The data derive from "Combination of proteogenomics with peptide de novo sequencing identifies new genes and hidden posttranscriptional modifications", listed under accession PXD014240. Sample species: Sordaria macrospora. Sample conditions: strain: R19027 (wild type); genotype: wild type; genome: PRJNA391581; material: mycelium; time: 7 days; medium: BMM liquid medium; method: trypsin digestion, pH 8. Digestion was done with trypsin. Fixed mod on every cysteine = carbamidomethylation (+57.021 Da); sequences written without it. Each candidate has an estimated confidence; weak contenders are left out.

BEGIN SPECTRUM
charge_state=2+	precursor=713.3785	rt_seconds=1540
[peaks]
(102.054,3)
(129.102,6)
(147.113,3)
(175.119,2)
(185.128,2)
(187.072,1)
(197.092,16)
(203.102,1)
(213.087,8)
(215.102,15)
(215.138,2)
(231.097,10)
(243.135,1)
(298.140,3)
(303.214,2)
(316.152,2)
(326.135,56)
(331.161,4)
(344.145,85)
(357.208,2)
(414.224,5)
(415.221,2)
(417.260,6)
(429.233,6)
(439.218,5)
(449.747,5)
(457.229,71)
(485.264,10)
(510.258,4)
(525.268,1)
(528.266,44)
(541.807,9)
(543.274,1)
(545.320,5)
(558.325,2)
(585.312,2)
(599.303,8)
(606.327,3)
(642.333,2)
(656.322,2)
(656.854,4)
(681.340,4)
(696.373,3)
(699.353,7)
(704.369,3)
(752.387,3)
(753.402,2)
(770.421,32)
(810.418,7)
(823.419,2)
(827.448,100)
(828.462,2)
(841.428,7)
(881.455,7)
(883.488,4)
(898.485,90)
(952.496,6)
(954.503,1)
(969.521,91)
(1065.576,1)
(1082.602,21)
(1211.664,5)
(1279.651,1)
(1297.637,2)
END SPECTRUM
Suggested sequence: (ac)-ATELAAGGPAQNRK
How sure: high
Modifications: acetylation on the N-terminus | Cleavages seen: 11 of 13 | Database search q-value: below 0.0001 | Source protein: Phospholipase (SMACR_01204, A0A8S8ZX26) | Organism: Sordaria macrospora | Precursor neutral mass: 1424.742 Da | Order not shown by the fragments: G8-A10
Assignments:
m/z 147.113: y1
m/z 303.214: y2
m/z 417.260: y3
m/z 545.320: y4
m/z 770.421: y7
m/z 827.448: y8
m/z 414.224: y8++
m/z 898.485: y9
m/z 449.747: y9++
m/z 969.521: y10
m/z 485.264: y10++
m/z 1082.602: y11
m/z 541.807: y11++
m/z 1211.664: y12
m/z 606.327: y12++
m/z 656.854: y13++
m/z 215.102: b2
m/z 344.145: b3
m/z 457.229: b4
m/z 528.266: b5
m/z 599.303: b6
m/z 656.322: b7
m/z 1279.651: b13
m/z 129.102: y1-H2O
m/z 696.373: y6-NH3
m/z 753.402: y7-NH3
m/z 810.418: y8-NH3
m/z 881.455: y9-NH3
m/z 952.496: y10-NH3
m/z 1065.576: y11-NH3
m/z 197.092: b2-H2O
m/z 326.135: b3-H2O
m/z 439.218: b4-H2O
m/z 510.258: b5-H2O
m/z 316.152: a3
m/z 429.233: a4
m/z 704.369: precursor-H2O++
m/z 185.128: LA internal
m/z 203.102: TE-CO internal
m/z 213.087: TE-H2O internal
m/z 215.138: EL-CO internal
m/z 231.097: TE internal
m/z 243.135: EL internal
m/z 415.221: TELA internal
m/z 102.054: immonium E